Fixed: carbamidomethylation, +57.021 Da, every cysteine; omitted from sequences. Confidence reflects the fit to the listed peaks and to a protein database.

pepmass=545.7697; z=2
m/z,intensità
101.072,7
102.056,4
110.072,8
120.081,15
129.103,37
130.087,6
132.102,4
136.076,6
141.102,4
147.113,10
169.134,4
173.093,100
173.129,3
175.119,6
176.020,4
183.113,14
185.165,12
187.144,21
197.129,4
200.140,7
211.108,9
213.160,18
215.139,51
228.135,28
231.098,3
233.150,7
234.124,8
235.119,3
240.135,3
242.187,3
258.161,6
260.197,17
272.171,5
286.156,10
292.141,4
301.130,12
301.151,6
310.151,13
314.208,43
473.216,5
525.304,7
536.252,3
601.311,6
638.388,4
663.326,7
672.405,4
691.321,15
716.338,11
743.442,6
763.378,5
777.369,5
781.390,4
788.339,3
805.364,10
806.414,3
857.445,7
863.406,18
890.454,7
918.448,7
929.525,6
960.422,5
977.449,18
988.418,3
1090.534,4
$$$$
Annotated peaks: y2 +PG at 173.093, y3 +H at 310.151, y4 +Y at 473.216, y5 +K at 601.311, y6 +D at 716.338, y7 +F at 863.406, y8 +N at 977.449, b2 +IN at 228.135, b6 at 781.390, b7 +H at 918.448, y3-H2O at 292.141, y8-NH3 at 960.422, b2-NH3 at 211.108, b5-NH3++ at 301.151, b6-H2O at 763.378, a2 at 200.140, a7 at 890.454, p at 1090.534, immonium H at 110.072, immonium F at 120.081, immonium Y at 136.076
Putative peptide: INFDKYHPG - near certain, 99%
Modifications: none; Molecular formula: C51H71N13O14; Calculated monoisotopic mass: 1089.5243 Da; Mass error: +0.5 ppm; Bond coverage: 7 of 8; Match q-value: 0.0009; Protein: Large ribosomal subunit protein uL15 (Rpl27a, P14115); Order not fixed by the main ion series: P8-G9

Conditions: The specimen is from Mus musculus. The digesting enzyme was trypsin. The instrument in this experiment was Q Exactive HF. Charge deconvolution was applied to those fragments whose charge was readable.